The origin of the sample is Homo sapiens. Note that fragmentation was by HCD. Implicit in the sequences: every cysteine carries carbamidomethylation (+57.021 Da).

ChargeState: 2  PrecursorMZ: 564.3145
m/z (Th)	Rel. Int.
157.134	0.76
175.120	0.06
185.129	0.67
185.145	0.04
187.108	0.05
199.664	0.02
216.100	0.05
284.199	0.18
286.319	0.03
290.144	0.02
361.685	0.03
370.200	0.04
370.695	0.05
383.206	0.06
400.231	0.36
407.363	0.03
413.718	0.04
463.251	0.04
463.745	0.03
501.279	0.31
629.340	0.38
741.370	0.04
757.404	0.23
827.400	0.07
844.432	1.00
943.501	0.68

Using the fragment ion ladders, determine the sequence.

For precursor m/z 564.3145 and charge 2+: neutral mass 1126.614 Da.

The y series goes from the C-terminus, and its starting value is water plus a proton (19.018):
y1 175.120: +156.102 = R
y3 400.231: +225.111 = tentatively P + Q, order unknown
y4 501.279: +101.048 = T
y5 629.340: +128.061 = Q
y6 757.404: +128.064 = Q
y7 844.432: +87.028 = S
y8 943.501: +99.069 = V
Taking the last y ion from MH+ leaves 184.12 = tentatively A + L/I, order unknown

We read the b series from the N-terminus, starting from a proton (1.007):
b2 185.129: +184.122 = tentatively A + L/I, order unknown
b3 284.199: +99.070 = V

These singly charged ions give only part of the sequence: [184.122]VSQQT[225.111]R.

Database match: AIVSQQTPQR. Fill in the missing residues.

184.122 Da is AI, whose residues add up to 184.121.
225.111 Da is PQ, whose residues add up to 225.111.
Whole peptide: calculated 1126.609 Da, measured 1126.614.

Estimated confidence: secure
Peak assignments: 157.134: a2 | 175.120: y1 | 185.129: b2 | 187.108: VS internal | 216.100: SQ internal | 284.199: b3 | 370.200: y6-H2O²⁺ | 383.206: y3-NH3 | 400.231: y3 | 413.718: y7-H2O²⁺ | 463.251: y8-H2O²⁺ | 463.745: y8-NH3²⁺ | 501.279: y4 | 629.340: y5 | 757.404: y6 | 827.400: y7-NH3 | 844.432: y7 | 943.501: y8